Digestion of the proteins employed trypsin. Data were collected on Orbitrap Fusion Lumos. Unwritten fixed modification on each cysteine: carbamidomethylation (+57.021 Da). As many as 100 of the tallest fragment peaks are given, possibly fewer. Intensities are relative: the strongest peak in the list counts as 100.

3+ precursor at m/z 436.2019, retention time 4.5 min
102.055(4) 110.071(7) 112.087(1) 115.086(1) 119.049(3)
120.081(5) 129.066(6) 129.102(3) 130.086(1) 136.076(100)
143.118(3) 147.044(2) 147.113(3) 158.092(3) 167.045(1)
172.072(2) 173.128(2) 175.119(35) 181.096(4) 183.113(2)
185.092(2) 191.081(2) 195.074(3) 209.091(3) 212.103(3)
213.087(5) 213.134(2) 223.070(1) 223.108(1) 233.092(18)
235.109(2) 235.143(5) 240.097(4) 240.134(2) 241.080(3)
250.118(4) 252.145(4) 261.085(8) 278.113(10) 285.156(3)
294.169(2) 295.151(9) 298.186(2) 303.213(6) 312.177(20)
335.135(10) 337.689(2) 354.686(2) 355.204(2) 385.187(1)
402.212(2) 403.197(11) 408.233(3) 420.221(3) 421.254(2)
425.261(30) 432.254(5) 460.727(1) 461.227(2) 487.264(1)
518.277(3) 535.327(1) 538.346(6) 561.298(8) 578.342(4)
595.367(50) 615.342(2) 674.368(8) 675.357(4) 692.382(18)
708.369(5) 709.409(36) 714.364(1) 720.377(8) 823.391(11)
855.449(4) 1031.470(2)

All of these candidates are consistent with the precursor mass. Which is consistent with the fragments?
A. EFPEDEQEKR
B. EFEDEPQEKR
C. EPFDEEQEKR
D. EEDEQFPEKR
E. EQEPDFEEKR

Choose E, EQEPDFEEKR. Counting the matched b and y ions gives 3 for A, 3 for B, 3 for C, 3 for D and 8 for E.

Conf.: 99%
Fragment annotation:
mz,ion
175.119,y1
823.391,y6
403.197,y6-H2O^2+
561.298,y4
303.213,y2
708.369,y5
432.254,y3
120.081,immonium F
240.097,b2-H2O
102.055,a1
158.092,y1-NH3
241.080,b2-NH3
1031.470,y8-H2O
354.686,y5^2+
460.727,y7^2+
112.087,immonium R-NH3